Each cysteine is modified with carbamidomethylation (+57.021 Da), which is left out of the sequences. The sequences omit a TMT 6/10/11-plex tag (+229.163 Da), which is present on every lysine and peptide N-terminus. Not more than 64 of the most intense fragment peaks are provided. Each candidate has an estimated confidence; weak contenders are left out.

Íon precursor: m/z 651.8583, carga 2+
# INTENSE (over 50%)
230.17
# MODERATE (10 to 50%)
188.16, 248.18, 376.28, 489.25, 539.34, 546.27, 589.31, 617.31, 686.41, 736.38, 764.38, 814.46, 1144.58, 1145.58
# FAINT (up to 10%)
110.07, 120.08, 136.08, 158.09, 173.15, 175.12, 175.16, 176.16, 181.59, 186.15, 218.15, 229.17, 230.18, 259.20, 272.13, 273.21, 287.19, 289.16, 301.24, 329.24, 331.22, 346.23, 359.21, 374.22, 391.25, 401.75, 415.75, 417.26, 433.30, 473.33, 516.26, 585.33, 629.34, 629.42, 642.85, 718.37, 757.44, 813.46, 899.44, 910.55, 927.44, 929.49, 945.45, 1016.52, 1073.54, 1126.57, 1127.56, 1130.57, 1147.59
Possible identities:
* GSN(+0.98)GAFYK | 99%
PTMs: deamidation on N3
Calculated mass: 1301.7021 Da
Error: -0.1 ppm
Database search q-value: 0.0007
Precursor neutral mass: 1301.702 Da
Order not fixed by the main ion series: none
Fragment matches:
y1 376.28
y2 539.34
y3 686.41
y4 757.44
y5 814.46
y6 929.49
y7 1016.52
b1 287.19
b2 374.22
b3 489.25
b4 546.27
b5 617.31
b6 764.38
b7 927.44
a1 259.20
a2 346.23
a5 589.31
a6 736.38
a7 899.44
parent-H2O++ 642.85
imm F 120.08
imm Y 136.08
whole tag 230.17

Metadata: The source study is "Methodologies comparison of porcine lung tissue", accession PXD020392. The material is from Sus scrofa domesticus. Sample conditions: material: lung tissue; tmt mix: control and hydrogen sulfide inhalation lung samples; fraction: fraction 4. Enzyme: trypsin. The instrument in this experiment was Orbitrap Fusion Lumos; ions were fragmented by HCD.